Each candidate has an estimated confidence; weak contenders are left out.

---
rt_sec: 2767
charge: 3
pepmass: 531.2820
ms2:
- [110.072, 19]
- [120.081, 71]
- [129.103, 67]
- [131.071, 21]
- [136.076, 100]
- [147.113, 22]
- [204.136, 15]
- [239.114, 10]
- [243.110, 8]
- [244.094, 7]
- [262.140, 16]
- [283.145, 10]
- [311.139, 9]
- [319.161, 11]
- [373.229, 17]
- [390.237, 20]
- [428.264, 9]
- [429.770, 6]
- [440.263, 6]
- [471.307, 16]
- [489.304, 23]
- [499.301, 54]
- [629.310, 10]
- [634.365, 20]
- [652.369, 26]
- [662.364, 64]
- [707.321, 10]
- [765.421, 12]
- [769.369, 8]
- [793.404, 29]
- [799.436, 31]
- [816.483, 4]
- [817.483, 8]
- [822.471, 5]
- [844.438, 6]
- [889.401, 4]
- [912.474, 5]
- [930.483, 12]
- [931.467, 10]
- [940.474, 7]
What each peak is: 120.081 -> immonium F; 129.103 -> y1-H2O; 136.076 -> immonium Y; 147.113 -> y1; 262.140 -> y2; 283.145 -> internal FY-CO; 311.139 -> internal FY; 390.237 -> y3; 428.264 -> b4; 471.307 -> a5; 489.304 -> y4; 499.301 -> b5; 634.365 -> a6; 652.369 -> y5; 662.364 -> b6; 793.404 -> b7; 799.436 -> y6; 912.474 -> y7-H2O; 930.483 -> y7; 940.474 -> b8
Assignment: RALSAYMFYVKDK 99%
Elemental formula: C74H114N18O19S
Theoretical neutral mass: 1590.8228 Da
Bond coverage: 9 of 12
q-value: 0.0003
From protein: High mobility group protein B2 (PF3D7_0817900, Q8IB14)
Residues: 26-38
Taxon: Plasmodium falciparum
Residues the ladder does not order: R1-S4

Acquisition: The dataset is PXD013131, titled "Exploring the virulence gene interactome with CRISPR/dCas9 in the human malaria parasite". The sample analysed here came from Plasmodium falciparum 3D7. Experimental condition: strain: 3D7. Cleavage enzyme: trypsin. Spectra from Q Exactive HF-X, fragmentation method HCD.